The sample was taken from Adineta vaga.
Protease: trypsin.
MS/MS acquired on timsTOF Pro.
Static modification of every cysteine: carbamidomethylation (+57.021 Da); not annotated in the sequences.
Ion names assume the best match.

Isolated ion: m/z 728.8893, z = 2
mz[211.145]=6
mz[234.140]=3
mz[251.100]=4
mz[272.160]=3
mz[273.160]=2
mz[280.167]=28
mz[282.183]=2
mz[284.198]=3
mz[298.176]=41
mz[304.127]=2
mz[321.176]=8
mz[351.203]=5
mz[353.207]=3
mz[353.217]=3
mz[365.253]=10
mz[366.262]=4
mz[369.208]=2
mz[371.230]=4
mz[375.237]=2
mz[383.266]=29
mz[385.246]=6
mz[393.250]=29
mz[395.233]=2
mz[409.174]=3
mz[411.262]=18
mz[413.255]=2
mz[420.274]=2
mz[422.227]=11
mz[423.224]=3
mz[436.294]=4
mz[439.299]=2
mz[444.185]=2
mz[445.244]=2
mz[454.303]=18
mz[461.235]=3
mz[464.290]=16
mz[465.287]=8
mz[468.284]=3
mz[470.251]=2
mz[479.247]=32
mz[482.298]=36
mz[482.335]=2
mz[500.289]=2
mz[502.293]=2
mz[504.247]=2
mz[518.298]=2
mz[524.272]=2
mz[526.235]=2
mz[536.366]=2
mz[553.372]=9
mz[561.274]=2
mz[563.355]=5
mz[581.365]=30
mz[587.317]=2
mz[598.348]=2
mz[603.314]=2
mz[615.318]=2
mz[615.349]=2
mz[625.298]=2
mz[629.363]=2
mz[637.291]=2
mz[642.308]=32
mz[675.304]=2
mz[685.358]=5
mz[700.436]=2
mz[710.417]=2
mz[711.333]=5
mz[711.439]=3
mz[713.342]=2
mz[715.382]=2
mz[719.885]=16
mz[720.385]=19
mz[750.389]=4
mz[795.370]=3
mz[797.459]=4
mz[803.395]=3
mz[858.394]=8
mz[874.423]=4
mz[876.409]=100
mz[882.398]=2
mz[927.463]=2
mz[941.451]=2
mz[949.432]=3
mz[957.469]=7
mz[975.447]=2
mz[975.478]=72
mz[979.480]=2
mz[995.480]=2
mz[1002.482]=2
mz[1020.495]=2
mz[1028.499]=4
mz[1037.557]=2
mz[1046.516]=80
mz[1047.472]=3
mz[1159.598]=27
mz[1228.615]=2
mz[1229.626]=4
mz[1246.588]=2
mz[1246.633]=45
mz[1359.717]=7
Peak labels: 321.176: y3, 422.227: y4, 479.247: y5, 642.308: y6, 876.409: y8, 975.478: y9, 1046.516: y10, 1159.598: y11, 1246.633: y12, 1359.717: y13, 211.145: b2, 298.176: b3, 411.262: b4, 482.298: b5, 581.365: b6, 461.235: y5-H2O, 711.333: y7-H2O, 858.394: y8-H2O, 957.469: y9-H2O, 1028.499: y10-H2O, 1228.615: y12-H2O, 280.167: b3-H2O, 393.250: b4-H2O, 464.290: b5-H2O, 563.355: b6-H2O, 710.417: b7-H2O, 797.459: b8-H2O, 383.266: a4, 454.303: a5, 553.372: a6, 719.885: p-H2O(2+), 272.160: internal SIA, 284.198: internal IAV, 371.230: internal SIAV, 385.246: internal LSIA, 409.174: internal SYGT, 720.385: p-H2O(2+) 13C
Candidate: PLSIAVFSYGTSSK, probability 0.99
Molecular formula: C67H105N15O21 | Monoisotopic mass: 1455.7609 Da | Share of listed intensity explained: 82% | Cleavages seen: 10 of 13 | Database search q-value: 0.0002 | Neutral mass: 1455.764 Da